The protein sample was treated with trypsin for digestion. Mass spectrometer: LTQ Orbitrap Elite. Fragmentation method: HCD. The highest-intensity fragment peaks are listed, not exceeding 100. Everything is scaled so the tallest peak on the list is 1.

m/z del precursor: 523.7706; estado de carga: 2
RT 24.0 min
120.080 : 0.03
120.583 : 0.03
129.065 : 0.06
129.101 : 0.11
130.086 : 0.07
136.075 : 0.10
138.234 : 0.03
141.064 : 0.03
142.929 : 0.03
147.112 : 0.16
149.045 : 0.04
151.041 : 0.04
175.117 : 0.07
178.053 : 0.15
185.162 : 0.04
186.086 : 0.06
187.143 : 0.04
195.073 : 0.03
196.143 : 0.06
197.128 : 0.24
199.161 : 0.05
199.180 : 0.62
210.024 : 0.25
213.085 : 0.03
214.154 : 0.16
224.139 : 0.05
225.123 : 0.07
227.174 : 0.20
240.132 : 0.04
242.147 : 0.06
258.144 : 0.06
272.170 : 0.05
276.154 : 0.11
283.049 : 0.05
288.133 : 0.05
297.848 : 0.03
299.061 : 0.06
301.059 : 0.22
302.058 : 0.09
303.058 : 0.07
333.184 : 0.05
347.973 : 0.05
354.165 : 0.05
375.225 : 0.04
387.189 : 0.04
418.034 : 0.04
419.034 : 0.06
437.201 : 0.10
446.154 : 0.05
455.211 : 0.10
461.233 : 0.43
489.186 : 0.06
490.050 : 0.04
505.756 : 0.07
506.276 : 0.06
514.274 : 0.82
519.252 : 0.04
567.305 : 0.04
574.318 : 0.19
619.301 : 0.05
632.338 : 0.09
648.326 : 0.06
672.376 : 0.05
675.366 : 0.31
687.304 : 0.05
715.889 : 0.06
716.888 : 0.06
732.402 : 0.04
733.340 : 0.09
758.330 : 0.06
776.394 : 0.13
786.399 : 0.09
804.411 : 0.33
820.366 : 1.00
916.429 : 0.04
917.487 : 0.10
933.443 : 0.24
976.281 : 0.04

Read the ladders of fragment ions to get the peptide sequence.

The precursor ion (m/z 523.7706, charge 2+) has a neutral mass of 1045.527 Da.

y series, read from the C-terminus, starting from water plus a proton (19.018):
y1 147.112: +128.094 = K
y2 276.154: +129.042 = E
y3 375.225: +99.071 = V
y5 619.301: +244.076 = a gap consistent with D + E, or M(+15.99) + P
y6 733.340: +114.039 = N
y7 820.366: +87.026 = S
y8 933.443: +113.077 = L/I
Last y -> MH+ (whole peptide): 113.09 = L/I

Sequence with mass gaps: LLSN[244.076]VEK. Each L may be isoleucine.

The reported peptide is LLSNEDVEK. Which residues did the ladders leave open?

ED weighs 244.070, for the gap of 244.076.
Total: 1045.529 Da calculated, 1045.527 Da from the precursor.

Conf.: 99%
Peak identities:
- y1-H2O+, 129.101
- y1-NH3+, 130.086
- y1+, 147.112
- a2+, 199.180
- b2+, 227.174
- y2-H2O+, 258.144
- y2+, 276.154
- y3+, 375.225
- int(SNED), 446.154
- y5+, 619.301
- y6+, 733.340
- y7+, 820.366
- y8-NH3+, 916.429
- y8+, 933.443
Likely also present: QLETLGQEK (2+, m/z 523.28): b2+ 242.147, y4+ 461.233, y5+ 574.318, y6+ 675.366, y7+ 804.411, y8+ 917.487